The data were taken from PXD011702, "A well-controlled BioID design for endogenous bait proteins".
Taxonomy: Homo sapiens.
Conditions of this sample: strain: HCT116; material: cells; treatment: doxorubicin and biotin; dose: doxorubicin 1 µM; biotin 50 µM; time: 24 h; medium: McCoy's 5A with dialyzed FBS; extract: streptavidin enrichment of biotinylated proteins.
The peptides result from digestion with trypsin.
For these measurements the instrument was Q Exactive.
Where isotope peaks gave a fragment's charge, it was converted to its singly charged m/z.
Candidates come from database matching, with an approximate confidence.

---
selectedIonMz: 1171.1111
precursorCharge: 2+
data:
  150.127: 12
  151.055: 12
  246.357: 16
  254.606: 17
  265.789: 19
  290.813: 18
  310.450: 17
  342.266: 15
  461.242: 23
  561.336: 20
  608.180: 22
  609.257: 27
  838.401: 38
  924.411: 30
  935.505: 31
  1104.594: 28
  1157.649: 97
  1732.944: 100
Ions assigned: 461.242 y5, 1157.649 y12, 1732.944 y17, 935.505 y18 2+ +H, 609.257 b6
Peptide matches:
#1 DGADIHSDLFISIAQALLGGTAR, probability 0.60